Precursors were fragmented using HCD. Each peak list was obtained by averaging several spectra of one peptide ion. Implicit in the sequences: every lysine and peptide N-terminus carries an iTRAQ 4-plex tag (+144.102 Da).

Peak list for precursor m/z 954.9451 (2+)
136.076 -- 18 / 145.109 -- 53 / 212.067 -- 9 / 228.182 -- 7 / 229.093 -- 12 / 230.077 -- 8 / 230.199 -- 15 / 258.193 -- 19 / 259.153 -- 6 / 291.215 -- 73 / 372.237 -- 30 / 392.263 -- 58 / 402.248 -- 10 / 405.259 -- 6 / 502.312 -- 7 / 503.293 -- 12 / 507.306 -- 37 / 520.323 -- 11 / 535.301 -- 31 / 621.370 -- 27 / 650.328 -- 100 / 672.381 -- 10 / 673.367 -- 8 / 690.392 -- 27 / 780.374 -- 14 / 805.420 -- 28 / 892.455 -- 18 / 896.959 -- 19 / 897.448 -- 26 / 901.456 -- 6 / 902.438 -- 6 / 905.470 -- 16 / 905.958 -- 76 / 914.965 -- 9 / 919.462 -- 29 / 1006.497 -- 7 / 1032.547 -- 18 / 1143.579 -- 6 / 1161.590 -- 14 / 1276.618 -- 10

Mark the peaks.
291.215 [y1]; 392.263 [y2]; 520.323 [y3]; 621.370 [y4]; 258.193 [b1]; 372.237 [b2]; 535.301 [b3]; 650.328 [b4]; 892.455 [b6]; 1006.497 [b7]; 502.312 [y3-H2O]; 503.293 [y3-NH3]; 690.392 [y5-H3PO4]; 805.420 [y6-H3PO4]; 919.462 [y7-H3PO4]; 1032.547 [y8-H3PO4]; 1161.590 [y9-H3PO4]; 1276.618 [y10-H3PO4]; 230.199 [a1]; 507.306 [a3]; 905.958 [p-H3PO4(2+)]; 230.077 [ND internal]; 136.076 [Imm-Y]; 145.109 [cleaved tag]

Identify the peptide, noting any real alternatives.
- INYDELNDS[Phospho]TQTK (0.98)

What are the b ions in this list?
b1, b2, b3, b4, b6 and b7.

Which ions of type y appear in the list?
y1, y2, y3 and y4.

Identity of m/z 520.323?
m/z 520.323 is due to y3, that is, the last 3 residues (QTK), charge 1+.